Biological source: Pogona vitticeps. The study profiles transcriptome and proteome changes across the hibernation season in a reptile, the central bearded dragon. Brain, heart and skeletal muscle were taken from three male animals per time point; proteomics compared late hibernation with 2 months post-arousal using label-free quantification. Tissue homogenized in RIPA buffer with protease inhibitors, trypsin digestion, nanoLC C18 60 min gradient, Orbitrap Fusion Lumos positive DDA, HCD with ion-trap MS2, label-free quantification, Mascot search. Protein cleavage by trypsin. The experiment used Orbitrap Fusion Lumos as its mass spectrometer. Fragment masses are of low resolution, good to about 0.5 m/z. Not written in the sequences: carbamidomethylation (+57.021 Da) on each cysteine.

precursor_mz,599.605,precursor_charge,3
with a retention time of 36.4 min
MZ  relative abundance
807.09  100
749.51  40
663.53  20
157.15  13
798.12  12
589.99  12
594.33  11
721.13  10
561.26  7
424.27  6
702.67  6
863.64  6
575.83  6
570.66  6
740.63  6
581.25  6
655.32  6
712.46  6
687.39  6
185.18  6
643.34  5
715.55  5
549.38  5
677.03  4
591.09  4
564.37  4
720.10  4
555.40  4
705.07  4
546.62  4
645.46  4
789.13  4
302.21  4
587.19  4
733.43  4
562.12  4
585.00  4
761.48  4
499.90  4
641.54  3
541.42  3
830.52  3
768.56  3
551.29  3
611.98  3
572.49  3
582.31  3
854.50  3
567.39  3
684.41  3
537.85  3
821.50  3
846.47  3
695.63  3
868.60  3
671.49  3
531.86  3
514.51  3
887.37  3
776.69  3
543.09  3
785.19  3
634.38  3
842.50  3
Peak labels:
y13(2+)	807.09
y12(2+)	749.51
y10(2+)	663.53
a2 or y1-H2O	157.15
y13-H2O(2+)	798.12
y9(2+)	589.99
y11(2+)	721.13
b2	185.18
y5	733.43
Peptide: ALDGDFSEDNRNKCR (confidence 99%)
PTMs: only the fixed ones | Molecular formula: C71H113N25O28S | Calculated monoisotopic mass: 1795.7908 Da | Intensity explained: 49% | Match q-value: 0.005 | From protein: Talin-2 (TLN2, A0ABM5EYZ9) | Location: 1547-1561 | Order not shown by the fragments: A1-L2, S7-N10, R11-R15